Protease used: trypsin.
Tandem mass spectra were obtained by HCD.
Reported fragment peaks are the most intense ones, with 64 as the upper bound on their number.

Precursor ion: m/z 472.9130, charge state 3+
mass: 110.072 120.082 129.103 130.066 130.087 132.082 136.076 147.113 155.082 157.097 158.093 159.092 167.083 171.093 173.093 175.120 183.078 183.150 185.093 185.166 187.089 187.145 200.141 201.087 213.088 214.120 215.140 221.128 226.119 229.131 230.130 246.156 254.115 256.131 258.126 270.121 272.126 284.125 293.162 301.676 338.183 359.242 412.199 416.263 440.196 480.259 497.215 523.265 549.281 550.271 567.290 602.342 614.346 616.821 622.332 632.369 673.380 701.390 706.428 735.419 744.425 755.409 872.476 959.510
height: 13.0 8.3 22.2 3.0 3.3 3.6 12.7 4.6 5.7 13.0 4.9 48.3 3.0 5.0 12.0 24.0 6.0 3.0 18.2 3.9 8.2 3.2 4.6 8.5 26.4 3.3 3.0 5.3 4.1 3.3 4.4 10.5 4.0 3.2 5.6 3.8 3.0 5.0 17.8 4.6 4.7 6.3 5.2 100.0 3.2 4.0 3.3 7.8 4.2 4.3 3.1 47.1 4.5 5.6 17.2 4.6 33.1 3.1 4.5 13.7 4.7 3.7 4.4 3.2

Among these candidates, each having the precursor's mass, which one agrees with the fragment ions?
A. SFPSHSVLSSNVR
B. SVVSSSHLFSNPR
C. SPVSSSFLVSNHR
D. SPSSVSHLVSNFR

Selected: D, SPSSVSHLVSNFR. b and y ions matched to peaks: 1 for A, 1 for B, 7 for C and 10 for D.

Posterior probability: 99%
Interpreted peaks:
ion	m/z
y1	175.120
b2	185.093
y5	622.332
y6	735.419
imm(H)	110.072
a2	157.097
imm(F)	120.082
y4	523.265
y11^2	616.821
y1-NH3	158.093
internal SHL	338.183
y7	872.476
y8^2	480.259
b3-H2O	254.115
y8	959.510
b3	272.126
b2-H2O	167.083